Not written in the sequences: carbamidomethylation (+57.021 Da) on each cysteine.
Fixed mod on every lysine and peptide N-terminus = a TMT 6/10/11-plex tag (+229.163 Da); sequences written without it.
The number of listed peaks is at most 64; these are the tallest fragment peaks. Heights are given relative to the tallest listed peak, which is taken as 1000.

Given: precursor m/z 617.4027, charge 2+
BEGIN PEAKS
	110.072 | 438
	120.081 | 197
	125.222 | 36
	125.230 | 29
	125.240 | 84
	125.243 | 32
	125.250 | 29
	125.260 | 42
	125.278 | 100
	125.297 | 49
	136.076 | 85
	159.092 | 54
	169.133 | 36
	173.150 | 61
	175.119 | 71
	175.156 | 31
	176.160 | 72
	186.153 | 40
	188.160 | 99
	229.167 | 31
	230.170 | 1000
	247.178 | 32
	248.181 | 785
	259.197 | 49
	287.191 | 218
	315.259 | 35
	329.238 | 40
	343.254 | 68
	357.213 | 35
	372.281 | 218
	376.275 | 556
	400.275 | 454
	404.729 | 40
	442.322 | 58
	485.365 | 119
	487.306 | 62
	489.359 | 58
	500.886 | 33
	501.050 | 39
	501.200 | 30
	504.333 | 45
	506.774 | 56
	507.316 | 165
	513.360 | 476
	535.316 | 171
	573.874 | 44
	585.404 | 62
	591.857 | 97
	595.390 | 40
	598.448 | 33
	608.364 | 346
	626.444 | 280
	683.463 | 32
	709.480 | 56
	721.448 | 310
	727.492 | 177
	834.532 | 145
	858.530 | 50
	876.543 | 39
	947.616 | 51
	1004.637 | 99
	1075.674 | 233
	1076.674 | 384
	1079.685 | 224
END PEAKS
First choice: GLIITMK (secure)
Elemental formula: C51[13C]8H106N10[15N]2O13S
Calculated monoisotopic mass: 1232.7932 Da
Intensity explained: 51%
Backbone bonds with an ion: 6 of 6
Source protein: Phenazine biosynthesis-like domain-containing protein (pbld, A0A8C5B6Y4)
Protein's organism: Gadus morhua
Neutral mass: 1232.791 Da
Residues whose order the peaks leave open: none
Identified fragments:
BEGIN PEAKS
	110.072 | 438 ?
	120.081 | 197 ?
	125.222 | 36 ?
	125.230 | 29 ?
	125.240 | 84 ?
	125.243 | 32 ?
	125.250 | 29 ?
	125.260 | 42 ?
	125.278 | 100 ?
	125.297 | 49 ?
	136.076 | 85 ?
	159.092 | 54 ?
	169.133 | 36 ?
	173.150 | 61 ?
	175.119 | 71 ?
	175.156 | 31 ?
	176.160 | 72 ?
	186.153 | 40 ?
	188.160 | 99 ?
	229.167 | 31 ?
	230.170 | 1000 whole tag
	247.178 | 32 ?
	248.181 | 785 ?
	259.197 | 49 a1
	287.191 | 218 b1
	315.259 | 35 ?
	329.238 | 40 ?
	343.254 | 68 ?
	357.213 | 35 ?
	372.281 | 218 a2
	376.275 | 556 y1
	400.275 | 454 b2
	404.729 | 40 ?
	442.322 | 58 ?
	485.365 | 119 a3
	487.306 | 62 ?
	489.359 | 58 ?
	500.886 | 33 ?
	501.050 | 39 ?
	501.200 | 30 ?
	504.333 | 45 ?
	506.774 | 56 ?
	507.316 | 165 y2
	513.360 | 476 b3
	535.316 | 171 ?
	573.874 | 44 ?
	585.404 | 62 ?
	591.857 | 97 ?
	595.390 | 40 ?
	598.448 | 33 a4
	608.364 | 346 y3
	626.444 | 280 b4
	683.463 | 32 ?
	709.480 | 56 b5-H2O
	721.448 | 310 y4
	727.492 | 177 b5
	834.532 | 145 y5
	858.530 | 50 b6
	876.543 | 39 ?
	947.616 | 51 y6
	1004.637 | 99 ?
	1075.674 | 233 ?
	1076.674 | 384 ?
	1079.685 | 224 ?
END PEAKS

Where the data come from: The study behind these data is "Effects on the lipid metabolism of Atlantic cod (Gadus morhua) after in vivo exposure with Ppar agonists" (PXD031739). This sample is of Gadus morhua origin. Sample conditions: material: liver. The proteins had been digested by trypsin. MS instrument: Q Exactive | fragmentation: HCD.